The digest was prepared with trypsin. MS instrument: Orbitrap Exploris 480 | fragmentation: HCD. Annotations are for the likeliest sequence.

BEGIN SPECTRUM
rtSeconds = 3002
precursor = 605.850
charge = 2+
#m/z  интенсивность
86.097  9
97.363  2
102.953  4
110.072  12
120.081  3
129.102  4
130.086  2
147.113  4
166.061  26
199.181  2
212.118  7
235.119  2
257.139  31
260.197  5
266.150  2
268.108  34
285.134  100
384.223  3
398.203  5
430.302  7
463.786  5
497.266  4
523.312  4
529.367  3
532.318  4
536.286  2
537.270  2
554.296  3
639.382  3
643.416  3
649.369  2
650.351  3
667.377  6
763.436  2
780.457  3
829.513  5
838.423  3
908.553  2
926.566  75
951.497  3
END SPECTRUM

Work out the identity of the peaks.
| m/z | ion |
|---|---|
| 147.113 | y1 |
| 260.197 | y2 |
| 430.302 | y4 |
| 529.367 | y5 |
| 643.416 | y6 |
| 829.513 | y8 |
| 926.566 | y9 |
| 463.786 | y9(2+) |
| 532.318 | y10(2+) |
| 285.134 | b2 |
| 838.423 | b8 |
| 951.497 | b9 |
| 129.102 | y1-H2O |
| 130.086 | y1-NH3 |
| 908.553 | y9-H2O |
| 523.312 | y10-H2O(2+) |
| 257.139 | a2 |
| 235.119 | HP internal |
| 384.223 | NVGI internal |
| 398.203 | PSVN internal |
| 554.296 | PSVNVG internal |
| 86.097 | imm. L/I |
| 110.072 | imm. H |
| 120.081 | imm. F |

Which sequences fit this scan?
FHPSVNVGIIK (99%)

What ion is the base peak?
The peak at m/z 285.134 is b2: the first 2 residues (FH), charge 1+.

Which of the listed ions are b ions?
b2, b8 and b9.